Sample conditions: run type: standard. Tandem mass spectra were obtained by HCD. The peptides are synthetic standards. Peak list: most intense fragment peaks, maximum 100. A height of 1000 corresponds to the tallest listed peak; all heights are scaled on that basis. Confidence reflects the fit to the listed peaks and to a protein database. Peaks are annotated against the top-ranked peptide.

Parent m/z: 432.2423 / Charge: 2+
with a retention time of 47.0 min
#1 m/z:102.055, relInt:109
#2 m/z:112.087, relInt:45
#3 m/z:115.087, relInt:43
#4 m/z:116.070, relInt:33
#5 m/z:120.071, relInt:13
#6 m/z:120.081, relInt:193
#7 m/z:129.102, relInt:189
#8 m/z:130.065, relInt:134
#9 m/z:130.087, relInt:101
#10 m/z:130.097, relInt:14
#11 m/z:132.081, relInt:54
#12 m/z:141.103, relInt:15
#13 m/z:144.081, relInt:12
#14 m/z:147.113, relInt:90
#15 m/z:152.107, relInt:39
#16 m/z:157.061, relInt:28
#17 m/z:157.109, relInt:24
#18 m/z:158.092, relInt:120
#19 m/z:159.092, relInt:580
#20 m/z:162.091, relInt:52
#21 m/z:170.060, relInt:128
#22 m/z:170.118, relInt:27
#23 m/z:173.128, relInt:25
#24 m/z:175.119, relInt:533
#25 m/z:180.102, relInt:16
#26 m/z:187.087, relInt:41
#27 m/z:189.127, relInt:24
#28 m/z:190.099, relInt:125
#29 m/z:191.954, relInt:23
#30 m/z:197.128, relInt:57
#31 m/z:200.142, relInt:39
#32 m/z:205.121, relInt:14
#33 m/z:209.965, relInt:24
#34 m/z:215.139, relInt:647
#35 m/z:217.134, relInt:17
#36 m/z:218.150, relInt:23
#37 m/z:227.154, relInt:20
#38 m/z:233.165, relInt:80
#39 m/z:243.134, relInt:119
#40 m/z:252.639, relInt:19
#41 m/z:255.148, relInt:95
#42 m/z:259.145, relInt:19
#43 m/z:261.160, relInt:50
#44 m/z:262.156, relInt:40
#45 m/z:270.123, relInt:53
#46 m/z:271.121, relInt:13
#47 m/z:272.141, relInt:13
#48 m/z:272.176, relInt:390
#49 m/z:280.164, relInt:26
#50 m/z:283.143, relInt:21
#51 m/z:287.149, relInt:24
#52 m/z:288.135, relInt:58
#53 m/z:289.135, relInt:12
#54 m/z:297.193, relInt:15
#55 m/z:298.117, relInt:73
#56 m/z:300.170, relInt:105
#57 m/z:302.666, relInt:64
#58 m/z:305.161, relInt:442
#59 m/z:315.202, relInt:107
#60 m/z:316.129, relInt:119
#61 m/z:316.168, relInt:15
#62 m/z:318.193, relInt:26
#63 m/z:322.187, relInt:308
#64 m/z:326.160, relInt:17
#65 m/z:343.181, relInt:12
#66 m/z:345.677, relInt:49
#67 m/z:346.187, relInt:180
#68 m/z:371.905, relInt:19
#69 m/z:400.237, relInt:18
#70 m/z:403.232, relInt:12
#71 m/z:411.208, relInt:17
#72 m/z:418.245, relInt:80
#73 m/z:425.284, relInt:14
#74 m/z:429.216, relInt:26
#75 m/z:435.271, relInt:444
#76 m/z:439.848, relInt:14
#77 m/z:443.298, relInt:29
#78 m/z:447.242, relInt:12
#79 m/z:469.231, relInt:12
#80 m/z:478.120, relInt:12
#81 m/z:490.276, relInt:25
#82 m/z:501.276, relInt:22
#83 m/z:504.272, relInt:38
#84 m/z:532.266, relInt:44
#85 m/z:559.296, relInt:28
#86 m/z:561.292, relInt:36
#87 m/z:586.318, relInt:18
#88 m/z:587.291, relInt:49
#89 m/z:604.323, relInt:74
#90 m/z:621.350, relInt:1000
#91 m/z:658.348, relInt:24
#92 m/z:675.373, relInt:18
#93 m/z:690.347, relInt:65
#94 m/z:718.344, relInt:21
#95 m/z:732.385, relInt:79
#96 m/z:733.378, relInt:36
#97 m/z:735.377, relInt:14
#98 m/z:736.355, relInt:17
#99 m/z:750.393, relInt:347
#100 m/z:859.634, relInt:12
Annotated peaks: 175.12 [y1 +R]; 322.19 [y2 +F]; 435.27 [y3 +I]; 621.35 [y4 +W]; 750.39 [y5 +E]; 243.13 [b2 +LE]; 429.22 [b3 +W]; 157.11 [y1-H2O]; 158.09 [y1-NH3]; 305.16 [y2-NH3]; 418.25 [y3-NH3]; 604.32 [y4-NH3]; 302.67 [y4-NH3++]; 732.39 [y5-H2O]; 215.14 [a2]; 233.17 [int IF-CO]; 261.16 [int IF]; 272.18 [int WI-CO]; 288.14 [int EW-CO]; 298.12 [int EW-H2O]; 300.17 [int WI]; 316.13 [int EW]; 447.24 [int WIF]; 102.06 [immonium E]; 112.09 [immonium R-NH3]; 120.08 [immonium F]; 159.09 [immonium W]
Call: LEWIFR, 0.98
Modifications: none; Calculated monoisotopic mass: 862.4701 Da; Observed mass: 862.470 Da; Order not shown by the fragments: none